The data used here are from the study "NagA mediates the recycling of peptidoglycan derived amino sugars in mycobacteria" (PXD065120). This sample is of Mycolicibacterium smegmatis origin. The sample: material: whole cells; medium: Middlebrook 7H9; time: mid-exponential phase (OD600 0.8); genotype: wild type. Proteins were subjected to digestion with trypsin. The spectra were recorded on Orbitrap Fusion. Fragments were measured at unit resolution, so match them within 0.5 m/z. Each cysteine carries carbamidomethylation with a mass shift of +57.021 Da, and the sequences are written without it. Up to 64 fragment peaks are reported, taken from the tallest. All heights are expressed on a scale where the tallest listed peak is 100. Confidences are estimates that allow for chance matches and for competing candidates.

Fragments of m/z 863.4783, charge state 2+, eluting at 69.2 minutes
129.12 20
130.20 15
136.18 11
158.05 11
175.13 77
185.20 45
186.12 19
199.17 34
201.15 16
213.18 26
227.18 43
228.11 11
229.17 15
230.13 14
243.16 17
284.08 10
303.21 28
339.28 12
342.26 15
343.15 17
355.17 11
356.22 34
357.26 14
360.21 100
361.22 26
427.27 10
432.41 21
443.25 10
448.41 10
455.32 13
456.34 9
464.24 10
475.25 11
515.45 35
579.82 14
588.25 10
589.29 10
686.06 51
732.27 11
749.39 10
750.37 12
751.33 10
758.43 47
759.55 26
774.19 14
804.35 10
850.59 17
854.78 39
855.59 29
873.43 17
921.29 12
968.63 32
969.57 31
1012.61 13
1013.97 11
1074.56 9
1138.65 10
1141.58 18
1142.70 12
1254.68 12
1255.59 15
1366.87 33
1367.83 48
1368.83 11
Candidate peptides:
1. ILEVIERDGLLDNAR (very high)
Modified residues: none
Monoisotopic mass: 1724.9421 Da
Mass error: -0.0 ppm
Intensity explained: 57%
Bonds covered: 11 of 14
Taxon: Mycolicibacterium smegmatis
Measured neutral mass: 1724.942 Da
Order taken from the database: G9-L10, N13-A14
Ion assignments:
- y1-NH3+, 158.05
- y1+, 175.13
- a2+, 199.17
- b2+, 227.18
- y2-NH3+, 229.17
- y3-H2O+, 342.26
- y3-NH3+, 343.15
- b3+, 356.22
- y3+, 360.21
- y3+ isotope, 361.22
- a4+, 427.27
- b4+, 455.32
- y4+, 475.25
- y9++, 515.45
- y10++, 579.82
- y5+, 588.25
- y12++, 686.06
- y13++, 750.37
- y7+, 758.43
- y7+ isotope, 759.55
- prec-H2O++, 854.78
- y8+, 873.43
- b8+, 968.63
- b10+, 1138.65
- y10-NH3+, 1141.58
- y10-NH3+ isotope, 1142.70
- y11-NH3+, 1254.68
- b12+, 1366.87